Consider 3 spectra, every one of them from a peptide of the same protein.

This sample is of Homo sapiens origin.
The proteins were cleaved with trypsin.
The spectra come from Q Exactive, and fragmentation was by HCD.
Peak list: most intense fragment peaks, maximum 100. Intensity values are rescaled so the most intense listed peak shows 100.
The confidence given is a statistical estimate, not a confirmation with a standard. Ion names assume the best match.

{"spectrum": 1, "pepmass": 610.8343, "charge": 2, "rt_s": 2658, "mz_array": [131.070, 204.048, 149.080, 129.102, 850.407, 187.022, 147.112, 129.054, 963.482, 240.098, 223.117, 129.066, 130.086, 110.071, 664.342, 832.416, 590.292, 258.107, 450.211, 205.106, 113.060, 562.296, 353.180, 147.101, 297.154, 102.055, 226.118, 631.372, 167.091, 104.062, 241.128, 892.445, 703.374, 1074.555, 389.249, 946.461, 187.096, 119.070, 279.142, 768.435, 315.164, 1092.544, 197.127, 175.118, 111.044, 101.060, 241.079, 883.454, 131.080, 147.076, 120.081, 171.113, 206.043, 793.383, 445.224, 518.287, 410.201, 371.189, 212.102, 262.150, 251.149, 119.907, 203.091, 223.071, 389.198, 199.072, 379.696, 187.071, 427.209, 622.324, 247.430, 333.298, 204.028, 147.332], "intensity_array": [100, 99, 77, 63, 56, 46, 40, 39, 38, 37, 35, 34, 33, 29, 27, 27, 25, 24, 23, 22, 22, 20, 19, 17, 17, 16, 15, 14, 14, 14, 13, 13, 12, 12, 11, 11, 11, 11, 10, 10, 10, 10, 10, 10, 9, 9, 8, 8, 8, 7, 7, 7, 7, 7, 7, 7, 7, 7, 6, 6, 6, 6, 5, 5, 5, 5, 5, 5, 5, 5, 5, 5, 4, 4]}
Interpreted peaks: y1 +K 147.112, y3 +NK 389.249, y4 +E 518.287, y5 +L 631.372, y6 +H 768.435, y7 +D 883.454, b5 590.292, b6 +L 703.374, b7 +E 832.416, b8 +N 946.461, b9 +K 1074.555, y1-H2O 129.102, y1-NH3 130.086, a2 197.127, a5 562.296, Imm-E 102.055, Imm-H 110.071
Best hit: [-17.0265]-QLLDHLENKK (99%)

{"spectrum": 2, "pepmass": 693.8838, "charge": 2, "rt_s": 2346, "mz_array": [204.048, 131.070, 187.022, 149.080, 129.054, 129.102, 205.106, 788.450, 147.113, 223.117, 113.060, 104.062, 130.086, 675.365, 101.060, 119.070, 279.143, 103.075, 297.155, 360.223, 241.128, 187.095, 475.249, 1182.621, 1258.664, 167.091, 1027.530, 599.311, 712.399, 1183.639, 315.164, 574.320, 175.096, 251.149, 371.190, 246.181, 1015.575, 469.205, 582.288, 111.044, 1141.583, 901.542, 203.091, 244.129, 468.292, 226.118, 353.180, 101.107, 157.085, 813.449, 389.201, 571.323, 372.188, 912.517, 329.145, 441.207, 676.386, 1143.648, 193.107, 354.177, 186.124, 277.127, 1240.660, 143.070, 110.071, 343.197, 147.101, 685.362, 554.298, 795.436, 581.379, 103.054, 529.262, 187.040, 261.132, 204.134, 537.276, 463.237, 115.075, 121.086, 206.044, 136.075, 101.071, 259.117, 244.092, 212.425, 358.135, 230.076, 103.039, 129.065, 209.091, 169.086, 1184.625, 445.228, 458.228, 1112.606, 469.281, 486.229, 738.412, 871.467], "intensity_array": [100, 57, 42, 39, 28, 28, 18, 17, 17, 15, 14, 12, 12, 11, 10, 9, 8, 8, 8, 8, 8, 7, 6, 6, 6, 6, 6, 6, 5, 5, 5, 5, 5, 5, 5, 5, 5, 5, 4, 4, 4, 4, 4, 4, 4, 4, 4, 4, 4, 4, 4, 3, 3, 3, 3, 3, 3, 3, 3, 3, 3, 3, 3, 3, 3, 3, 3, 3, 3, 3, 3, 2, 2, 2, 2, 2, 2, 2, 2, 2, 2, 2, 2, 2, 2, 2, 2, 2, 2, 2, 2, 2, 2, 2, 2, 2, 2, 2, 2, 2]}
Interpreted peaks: y1 +K 147.113, y2 +V 246.181, y3 +N 360.223, y4 +D 475.249, y5 +V 574.320, y6 +T 675.365, y7 +L 788.450, y8 +I 901.542, y9 +N 1015.575, y10 +Q 1143.648, y11 +D 1258.664, b2 +KD 244.129, b3 +Q 372.188, b4 +N 486.229, b5 +I 599.311, b6 +L 712.399, b7 +T 813.449, b8 +V 912.517, b9 +D 1027.530, b10 +N 1141.583, b11 +V 1240.660, y1-H2O 129.102, y1-NH3 130.086, y3-NH3 343.197, y4-NH3 458.228, b2-H2O 226.118, b3-H2O 354.177, b4-NH3 469.205, b5-NH3 582.288, b7-H2O 795.436, a1 101.107, parent-NH3(2+) 685.362, internal VDN 329.145, internal DQN 358.135, Imm-Q 101.071
Best hit: KDQNILTVDNVK (99%)

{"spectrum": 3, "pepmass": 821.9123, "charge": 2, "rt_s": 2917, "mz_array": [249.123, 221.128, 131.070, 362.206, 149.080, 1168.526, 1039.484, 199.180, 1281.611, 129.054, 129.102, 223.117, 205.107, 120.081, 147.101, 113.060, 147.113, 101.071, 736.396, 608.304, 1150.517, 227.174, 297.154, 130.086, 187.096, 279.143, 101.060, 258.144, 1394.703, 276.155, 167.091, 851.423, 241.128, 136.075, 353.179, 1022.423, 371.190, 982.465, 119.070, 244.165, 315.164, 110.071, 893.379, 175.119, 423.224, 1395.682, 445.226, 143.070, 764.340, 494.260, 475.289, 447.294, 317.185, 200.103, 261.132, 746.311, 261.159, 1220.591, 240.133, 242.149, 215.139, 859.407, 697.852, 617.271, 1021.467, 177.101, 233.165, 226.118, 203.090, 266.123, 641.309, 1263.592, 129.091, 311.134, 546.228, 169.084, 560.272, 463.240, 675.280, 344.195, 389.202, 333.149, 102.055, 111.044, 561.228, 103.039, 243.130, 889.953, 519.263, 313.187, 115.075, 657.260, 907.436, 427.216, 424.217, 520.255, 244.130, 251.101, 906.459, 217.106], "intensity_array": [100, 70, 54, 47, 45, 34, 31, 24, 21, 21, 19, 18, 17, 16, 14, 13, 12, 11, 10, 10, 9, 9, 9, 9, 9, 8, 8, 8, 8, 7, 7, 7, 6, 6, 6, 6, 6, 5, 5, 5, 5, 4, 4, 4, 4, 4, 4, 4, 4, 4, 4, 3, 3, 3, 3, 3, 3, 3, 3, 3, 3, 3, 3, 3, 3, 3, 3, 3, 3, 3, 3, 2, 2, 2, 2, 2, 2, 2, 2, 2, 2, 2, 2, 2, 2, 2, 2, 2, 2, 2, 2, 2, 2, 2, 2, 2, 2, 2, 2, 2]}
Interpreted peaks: y1 +K 147.113, y2 +E 276.155, y3 +F 423.224, y4 +A 494.260, y5 +N 608.304, y6 +K 736.396, y7 +D 851.423, y8 +M 982.465, y9 +G 1039.484, y10 +E 1168.526, y11 +I 1281.611, y11(2+) 641.309, y12 +L 1394.703, y12(2+) 697.852, b2 +TF 249.123, b3 +L 362.206, b4 +I 475.289, b11 1220.591, y1-H2O 129.102, y1-NH3 130.086, y2-H2O 258.144, y9-H2O 1021.467, y10-H2O 1150.517, y11-H2O 1263.592, b3-H2O 344.195, a2 221.128, a4 447.294, internal LI-CO 199.180, internal LI 227.174, internal FL-CO 233.165, internal DK 244.130, internal FL 261.159, Imm-E 102.055, Imm-F 120.081
Best hit: TFLIEGMDKNAFEK (99%)

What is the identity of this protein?
UDP-glucose:glycoprotein glucosyltransferase 2 (UGGT2, Q9NYU1).